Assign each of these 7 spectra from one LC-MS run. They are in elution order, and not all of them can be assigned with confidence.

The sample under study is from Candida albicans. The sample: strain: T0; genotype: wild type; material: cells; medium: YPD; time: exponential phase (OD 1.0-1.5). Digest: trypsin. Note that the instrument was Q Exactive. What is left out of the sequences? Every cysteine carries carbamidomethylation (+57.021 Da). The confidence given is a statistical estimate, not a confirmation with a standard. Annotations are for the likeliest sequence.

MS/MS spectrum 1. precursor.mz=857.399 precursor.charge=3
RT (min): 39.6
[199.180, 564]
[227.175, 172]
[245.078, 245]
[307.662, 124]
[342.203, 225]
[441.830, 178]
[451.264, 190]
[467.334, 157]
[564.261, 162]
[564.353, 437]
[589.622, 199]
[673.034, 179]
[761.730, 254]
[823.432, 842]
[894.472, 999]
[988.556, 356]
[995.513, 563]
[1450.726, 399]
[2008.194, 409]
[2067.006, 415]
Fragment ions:
y(3)	451.264
y(4)	564.353
y(7)	823.432
y(8)	894.472
y(9)	995.513
b(2)	227.175
b(3)	342.203
a(2)	199.180
DE internal	245.078
Ranked matches:
* LIDESSNENKDDNTTASGDLYIR: 0.90
Modifications: none
Intensity explained: 60%
Protein match: Transcriptional repressor TUP1 (TUP1, P0CY34)
Precursor neutral mass: 2569.175 Da

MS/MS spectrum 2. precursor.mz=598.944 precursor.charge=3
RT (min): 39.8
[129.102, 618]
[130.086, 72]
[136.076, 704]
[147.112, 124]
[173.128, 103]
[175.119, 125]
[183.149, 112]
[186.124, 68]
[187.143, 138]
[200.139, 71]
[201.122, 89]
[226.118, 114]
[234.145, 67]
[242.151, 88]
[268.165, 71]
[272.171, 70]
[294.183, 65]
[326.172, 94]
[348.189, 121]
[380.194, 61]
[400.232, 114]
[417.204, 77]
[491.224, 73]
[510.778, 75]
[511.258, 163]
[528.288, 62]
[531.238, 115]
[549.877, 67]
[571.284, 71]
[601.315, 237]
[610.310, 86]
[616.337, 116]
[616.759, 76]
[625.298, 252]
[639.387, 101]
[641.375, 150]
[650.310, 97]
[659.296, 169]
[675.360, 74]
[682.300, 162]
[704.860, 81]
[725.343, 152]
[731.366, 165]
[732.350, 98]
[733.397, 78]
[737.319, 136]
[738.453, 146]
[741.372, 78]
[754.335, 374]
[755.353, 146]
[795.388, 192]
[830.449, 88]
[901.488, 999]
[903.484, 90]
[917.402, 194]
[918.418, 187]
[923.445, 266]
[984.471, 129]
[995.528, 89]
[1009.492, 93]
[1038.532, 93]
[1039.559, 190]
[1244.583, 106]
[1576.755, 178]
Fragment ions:
y(1)	147.112
y(2)	234.145
y(3)	348.189
y(4)	511.258
y(5)	625.298
y(6)	754.335
y(7)	917.402
b(2)	200.139
b(6)	616.337
b(7)	731.366
y(1)-H2O	129.102
y(1)-NH3	130.086
y(6)-NH3	737.319
b(5)-H2O++	242.151
imm(Y)	136.076
Ranked matches:
* AKSTIDDFYENYNSK: 0.99
Modifications: none
Intensity explained: 34%
Protein match: Clathrin light chain (CLC1, Q5AMQ2)
Precursor neutral mass: 1793.810 Da
Likely interfering peptide: GATIKPAVLQIEHHPYLQQPR/4 at m/z 599.84, with y(1) 175.119, y(2) 272.171, y(3) 400.232, y(4) 528.288, b(7) 639.387, y(5) 641.375, b(8) 738.453, y(7) 901.488

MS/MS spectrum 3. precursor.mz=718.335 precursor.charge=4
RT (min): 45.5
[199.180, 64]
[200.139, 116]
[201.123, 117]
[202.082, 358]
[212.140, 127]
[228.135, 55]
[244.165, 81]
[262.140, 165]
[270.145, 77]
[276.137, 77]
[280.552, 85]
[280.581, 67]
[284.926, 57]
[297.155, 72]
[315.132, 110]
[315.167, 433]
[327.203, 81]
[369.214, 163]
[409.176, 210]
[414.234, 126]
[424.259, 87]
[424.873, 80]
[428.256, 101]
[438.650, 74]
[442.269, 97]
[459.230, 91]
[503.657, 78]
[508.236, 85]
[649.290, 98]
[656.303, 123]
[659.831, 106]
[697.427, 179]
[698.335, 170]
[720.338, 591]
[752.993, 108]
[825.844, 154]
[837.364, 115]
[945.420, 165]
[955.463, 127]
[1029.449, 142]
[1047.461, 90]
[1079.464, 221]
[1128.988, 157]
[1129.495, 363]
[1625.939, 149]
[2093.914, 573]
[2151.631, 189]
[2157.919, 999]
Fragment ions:
y(2)	262.140
y(3)	409.176
y(4)	508.236
y(7)	837.364
y(19)	2157.919
y(19)++	1079.464
y(20)++	1128.988
y(20)+++	752.993
y(9)-CH4SO	945.420
y(19)-CH4SO	2093.914
y(19)-CH4SO++	1047.461
b(4)-H2O	369.214
ISN-H2O internal	297.155
ISN internal	315.167
NLV internal	327.203
VISN internal	414.234
y(20)++ M+1	1129.495
Ranked matches:
* SVISNLVTTEDDRSTKDGDDDVVM[+15.9949]KD: 0.60
Precursor neutral mass: 2869.311 Da

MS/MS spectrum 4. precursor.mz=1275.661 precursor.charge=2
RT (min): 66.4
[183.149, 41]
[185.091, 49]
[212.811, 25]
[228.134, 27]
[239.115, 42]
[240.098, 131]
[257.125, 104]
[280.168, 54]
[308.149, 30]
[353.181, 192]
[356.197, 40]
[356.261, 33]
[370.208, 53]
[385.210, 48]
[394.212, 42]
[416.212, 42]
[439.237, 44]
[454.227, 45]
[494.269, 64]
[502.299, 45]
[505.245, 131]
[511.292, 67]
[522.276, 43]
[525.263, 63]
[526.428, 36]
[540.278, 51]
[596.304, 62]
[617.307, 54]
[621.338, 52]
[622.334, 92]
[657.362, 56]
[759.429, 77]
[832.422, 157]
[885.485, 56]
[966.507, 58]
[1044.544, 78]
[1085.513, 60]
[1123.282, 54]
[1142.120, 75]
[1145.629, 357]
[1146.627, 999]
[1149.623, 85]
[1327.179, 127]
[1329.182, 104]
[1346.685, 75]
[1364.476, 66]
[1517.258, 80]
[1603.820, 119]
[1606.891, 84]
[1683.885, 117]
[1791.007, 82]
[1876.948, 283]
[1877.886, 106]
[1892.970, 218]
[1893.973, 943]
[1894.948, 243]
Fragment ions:
y(4)	502.299
y(7)	832.422
y(12)	1346.685
y(17)	1893.973
b(2)	257.125
b(3)	370.208
b(6)	657.362
y(11)-H2O++	621.338
y(17)-NH3	1876.948
b(2)-H2O	239.115
b(2)-NH3	240.098
b(3)-NH3	353.181
b(4)-H2O	439.237
b(5)-H2O	540.278
STVP internal	385.210
SNIT internal	416.212
Ranked matches:
* QQLSTVPFTTTSISNITNDNQIK: 0.90
Modifications: none
Intensity explained: 35%
Protein match: Ribosome assembly protein 3 (RSA3, Q59VF9)
Precursor neutral mass: 2549.307 Da

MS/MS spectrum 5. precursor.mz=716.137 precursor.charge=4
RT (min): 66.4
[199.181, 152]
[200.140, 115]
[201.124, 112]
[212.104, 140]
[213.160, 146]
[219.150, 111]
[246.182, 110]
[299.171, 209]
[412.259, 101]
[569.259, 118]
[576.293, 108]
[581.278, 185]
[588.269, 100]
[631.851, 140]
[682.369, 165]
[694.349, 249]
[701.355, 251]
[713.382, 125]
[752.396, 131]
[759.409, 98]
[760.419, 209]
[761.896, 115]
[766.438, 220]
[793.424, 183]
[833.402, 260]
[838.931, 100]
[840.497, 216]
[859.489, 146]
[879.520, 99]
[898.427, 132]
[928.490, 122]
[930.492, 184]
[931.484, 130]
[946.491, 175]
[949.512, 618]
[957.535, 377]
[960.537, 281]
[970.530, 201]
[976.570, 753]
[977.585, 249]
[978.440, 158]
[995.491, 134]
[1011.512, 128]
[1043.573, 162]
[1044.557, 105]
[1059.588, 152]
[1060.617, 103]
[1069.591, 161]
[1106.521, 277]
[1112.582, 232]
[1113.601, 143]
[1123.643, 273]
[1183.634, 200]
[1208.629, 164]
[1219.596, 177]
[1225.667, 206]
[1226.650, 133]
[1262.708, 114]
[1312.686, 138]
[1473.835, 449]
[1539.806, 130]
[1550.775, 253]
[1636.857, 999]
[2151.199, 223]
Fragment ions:
y(2)	246.182
y(8)	840.497
y(11)	1183.634
y(12)	1312.686
y(13)++	713.382
y(14)	1539.806
y(15)	1636.857
b(3)	299.171
b(4)	412.259
b(10)	1112.582
b(11)	1225.667
b(18)++	1011.512
y(14)-NH3++	761.896
y(17)-NH3++	931.484
b(14)-H2O++	766.438
PNLED internal	569.259
Ranked matches:
* IANLISKNEEIPNLEDVESHSGLIVK: 0.90
Modifications: none
Intensity explained: 26%
Protein match: Increased recombination centers protein 6 (IRC6, Q59P96)
Precursor neutral mass: 2860.519 Da

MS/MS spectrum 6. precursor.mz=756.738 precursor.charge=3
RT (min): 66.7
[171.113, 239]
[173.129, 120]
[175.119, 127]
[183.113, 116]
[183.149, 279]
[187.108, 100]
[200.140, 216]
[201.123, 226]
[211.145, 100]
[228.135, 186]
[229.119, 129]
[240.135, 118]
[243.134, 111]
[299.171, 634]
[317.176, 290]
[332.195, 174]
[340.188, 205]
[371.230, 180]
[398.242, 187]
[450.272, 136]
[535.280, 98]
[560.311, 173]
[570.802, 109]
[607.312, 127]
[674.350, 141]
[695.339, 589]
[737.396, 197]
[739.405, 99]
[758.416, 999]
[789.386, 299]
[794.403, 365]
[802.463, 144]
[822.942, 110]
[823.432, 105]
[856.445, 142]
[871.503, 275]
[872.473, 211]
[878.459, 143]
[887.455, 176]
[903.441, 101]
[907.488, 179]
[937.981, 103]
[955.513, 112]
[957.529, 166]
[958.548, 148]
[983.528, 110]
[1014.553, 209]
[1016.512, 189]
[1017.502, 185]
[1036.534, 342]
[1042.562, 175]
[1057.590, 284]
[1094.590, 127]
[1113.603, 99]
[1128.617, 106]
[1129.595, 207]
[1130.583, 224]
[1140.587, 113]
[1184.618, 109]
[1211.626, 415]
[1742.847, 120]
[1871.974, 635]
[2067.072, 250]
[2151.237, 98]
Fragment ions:
y(1)	175.119
y(7)	758.416
y(8)	871.503
y(9)	1057.590
y(10)	1128.617
b(7)	856.445
b(8)	955.513
b(9)++	535.280
b(10)	1140.587
b(10)++	570.802
b(11)	1211.626
IPE internal	340.188
Ranked matches:
* TCVRIPEVNAAWLGEQGVIR: 0.90
Modifications: only the fixed ones
Intensity explained: 23%
Protein match: Acetyltransferase component of pyruvate dehydrogenase complex (LAT1, Q5AGX8)
Precursor neutral mass: 2267.192 Da
Likely interfering peptide: GIQVVEGLSEKLNIDDLNNAK/3 at m/z 757.08, with b(2) 171.113, b(3) 299.171, y(3) 332.195, b(4) 398.242, y(6) 674.350, y(9) 1016.512, y(10) 1129.595, y(17) 1871.974

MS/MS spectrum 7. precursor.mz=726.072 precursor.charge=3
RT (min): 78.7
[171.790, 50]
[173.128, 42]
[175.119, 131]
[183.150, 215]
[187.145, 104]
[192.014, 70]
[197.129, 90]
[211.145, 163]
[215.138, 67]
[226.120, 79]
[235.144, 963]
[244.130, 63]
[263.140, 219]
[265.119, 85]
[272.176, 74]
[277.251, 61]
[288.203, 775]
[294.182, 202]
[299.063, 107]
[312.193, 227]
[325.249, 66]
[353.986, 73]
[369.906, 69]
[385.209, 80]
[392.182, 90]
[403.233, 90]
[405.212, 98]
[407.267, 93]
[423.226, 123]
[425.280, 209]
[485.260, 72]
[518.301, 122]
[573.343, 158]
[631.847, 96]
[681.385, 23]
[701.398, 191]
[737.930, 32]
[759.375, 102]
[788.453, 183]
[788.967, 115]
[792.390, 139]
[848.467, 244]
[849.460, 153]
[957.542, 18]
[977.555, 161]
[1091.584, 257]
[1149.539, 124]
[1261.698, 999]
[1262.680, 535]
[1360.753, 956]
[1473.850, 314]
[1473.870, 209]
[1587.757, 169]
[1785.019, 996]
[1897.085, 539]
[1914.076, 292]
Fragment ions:
y(1)	175.119
y(2)	288.203
y(3)	403.233
y(5)	573.343
y(6)	701.398
y(7)	848.467
y(9)	1091.584
y(11)	1261.698
y(12)	1360.753
y(13)	1473.850
y(16)	1785.019
y(17)	1914.076
y(17)++	957.542
b(2)	263.140
b(3)	392.182
a(2)	235.144
PL-CO internal	183.150
LT-CO internal	187.145
LT-H2O internal	197.129
PL internal	211.145
LT internal	215.138
DK internal	244.130
PLT-H2O internal	294.182
PLT internal	312.193
VGLD internal	385.209
PLTL internal	425.280
Ranked matches:
* VYEPLTLVGLDKFQGIDIR: 0.99
Modifications: none
Intensity explained: 68%
Protein match: Small ribosomal subunit protein uS9 (RPS16A, A0A1D8PCW6)
Precursor neutral mass: 2175.194 Da